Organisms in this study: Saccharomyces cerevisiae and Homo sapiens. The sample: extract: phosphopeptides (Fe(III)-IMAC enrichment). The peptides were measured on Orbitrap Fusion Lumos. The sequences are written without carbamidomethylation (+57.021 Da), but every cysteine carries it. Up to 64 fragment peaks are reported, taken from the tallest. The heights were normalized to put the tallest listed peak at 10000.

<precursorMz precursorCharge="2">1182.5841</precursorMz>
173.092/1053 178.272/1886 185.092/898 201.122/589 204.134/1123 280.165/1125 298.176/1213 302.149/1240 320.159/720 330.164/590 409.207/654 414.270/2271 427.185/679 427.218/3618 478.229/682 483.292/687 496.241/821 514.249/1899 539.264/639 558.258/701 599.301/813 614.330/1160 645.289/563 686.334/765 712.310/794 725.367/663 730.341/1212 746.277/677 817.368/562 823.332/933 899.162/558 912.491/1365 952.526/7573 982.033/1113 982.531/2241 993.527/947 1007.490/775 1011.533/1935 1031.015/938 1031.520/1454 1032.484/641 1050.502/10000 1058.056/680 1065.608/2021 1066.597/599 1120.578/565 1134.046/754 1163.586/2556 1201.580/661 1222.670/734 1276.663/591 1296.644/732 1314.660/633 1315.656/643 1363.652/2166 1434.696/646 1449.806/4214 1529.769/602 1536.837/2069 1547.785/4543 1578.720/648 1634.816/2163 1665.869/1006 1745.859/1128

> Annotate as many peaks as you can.
173.09 -> b2, 185.09 -> internal PS, 201.12 -> internal SL, 204.13 -> y2, 280.17 -> internal PSL-H2O, 298.18 -> internal PSL, 330.16 -> internal SLE, 414.27 -> y4, 427.22 -> internal PSLE, 483.29 -> y5-H3PO4, 514.25 -> internal PSLES, 614.33 -> y6-H3PO4, 712.31 -> y6, 730.34 -> b7, 817.37 -> b8, 823.33 -> y7-NH3, 952.53 -> y9-H3PO4, 982.03 -> y19-H3PO4++, 982.53 -> y19-H3PO4++ 13C, 1031.02 -> y19++, 1031.52 -> y19++ 13C, 1032.48 -> y9-H2O, 1050.50 -> y9, 1065.61 -> y10-H3PO4, 1066.60 -> y10-H3PO4 13C, 1163.59 -> y10, 1201.58 -> b12, 1276.66 -> y11, 1296.64 -> b13-H2O, 1314.66 -> b13, 1315.66 -> b13 13C, 1449.81 -> y14-H3PO4, 1529.77 -> y14-H2O, 1536.84 -> y15-H3PO4, 1547.79 -> y14, 1634.82 -> y15, 1665.87 -> y16-H3PO4, 1745.86 -> y16-H2O

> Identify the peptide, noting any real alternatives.
TAMPSLESPSSLLPIQMS[+79.9663]PLGK
Estimated probability: 99%

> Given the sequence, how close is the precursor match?
By calculation the m/z is 1182.5832, which means an error of +0.8 ppm.